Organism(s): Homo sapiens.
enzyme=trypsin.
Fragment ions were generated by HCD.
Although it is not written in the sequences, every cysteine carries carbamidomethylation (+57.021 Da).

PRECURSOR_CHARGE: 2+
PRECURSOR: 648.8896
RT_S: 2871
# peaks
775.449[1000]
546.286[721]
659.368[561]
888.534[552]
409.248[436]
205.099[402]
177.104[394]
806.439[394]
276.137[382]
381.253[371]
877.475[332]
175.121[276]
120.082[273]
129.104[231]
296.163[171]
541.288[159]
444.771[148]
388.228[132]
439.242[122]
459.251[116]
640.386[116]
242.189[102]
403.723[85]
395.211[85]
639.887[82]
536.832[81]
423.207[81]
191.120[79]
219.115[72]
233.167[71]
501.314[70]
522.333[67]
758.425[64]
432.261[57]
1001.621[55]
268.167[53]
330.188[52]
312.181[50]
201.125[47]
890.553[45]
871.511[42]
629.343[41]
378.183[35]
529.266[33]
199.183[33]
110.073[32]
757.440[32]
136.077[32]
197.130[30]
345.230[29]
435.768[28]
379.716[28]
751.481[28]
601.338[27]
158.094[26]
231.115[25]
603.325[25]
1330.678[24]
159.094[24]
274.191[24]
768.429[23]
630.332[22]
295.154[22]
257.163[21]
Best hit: (-17.03)-QLALLKTNSAVR
Chance of being right: 99%
Modifications: cyclisation to pyroglutamate on the N-terminus; Monoisotopic mass: 1295.7561 Da; Precursor error: +6.6 ppm; Share of listed intensity explained: 44%; Backbone bonds with an ion: 9 of 11; Source protein: Eukaryotic translation initiation factor 3 subunit I (EIF3I, Q13347); Taxon: Homo sapiens; Observed mass: 1295.765 Da
Fragment ions:
  158.094 y1-17
  175.121 y1
  197.130 a2
  257.163 y2-17
  268.167 a3
  274.191 y2
  296.163 b3
  345.230 y3
  379.716 y7-17^2
  381.253 a4
  388.228 y7^2
  409.248 b4
  432.261 y4
  435.768 y8-18^2
  444.771 y8^2
  501.314 y9^2
  522.333 b5
  536.832 y10^2
  629.343 y6-18
  630.332 y6-17
  639.887 precursor-18^2
  640.386 precursor-18^2 M+1
  751.481 b7
  757.440 y7-18
  758.425 y7-17
  775.449 y7
  871.511 y8-17
  888.534 y8
  1001.621 y9